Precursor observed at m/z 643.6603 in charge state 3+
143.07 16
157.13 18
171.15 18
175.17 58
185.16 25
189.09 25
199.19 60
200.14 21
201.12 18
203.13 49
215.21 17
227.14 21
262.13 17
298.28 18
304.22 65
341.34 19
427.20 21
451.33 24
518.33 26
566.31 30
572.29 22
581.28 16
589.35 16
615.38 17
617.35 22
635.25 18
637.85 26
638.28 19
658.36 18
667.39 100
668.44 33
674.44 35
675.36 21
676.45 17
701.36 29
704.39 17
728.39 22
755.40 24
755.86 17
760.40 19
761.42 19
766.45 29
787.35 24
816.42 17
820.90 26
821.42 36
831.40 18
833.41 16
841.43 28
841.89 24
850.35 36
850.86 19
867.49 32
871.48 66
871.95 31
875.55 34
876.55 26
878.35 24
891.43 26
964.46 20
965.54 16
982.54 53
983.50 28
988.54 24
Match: LINSGSEFVDTVTDLYR 0.99
Mods: none
Monoisotopic mass: 1927.9527 Da
Precursor error: +3.3 ppm
Share of listed intensity explained: 33%
Cleavages seen: 11 of 16
Source protein: OBG-type G domain-containing protein (Nmar_0980, A9A3E4)
Taxon: Nitrosopumilus maritimus
Fragment annotation:
157.13: y1-18
175.17: y1
199.19: a2
227.14: b2
341.34: b3
451.33: y3
566.31: y4
572.29: b6
637.85: p-18^3
667.39: y5
668.44: y5 isotope
701.36: b7
766.45: y6
867.49: y7
982.54: y8
983.50: y8 isotope

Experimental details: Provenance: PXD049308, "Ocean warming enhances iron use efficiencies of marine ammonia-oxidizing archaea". The sample originates from Nitrosopumilus maritimus SCM1. The protein sample was treated with trypsin for digestion. The experiment used Orbitrap Fusion as its mass spectrometer. Low-resolution MS/MS; allow 0.5 m/z on fragment masses.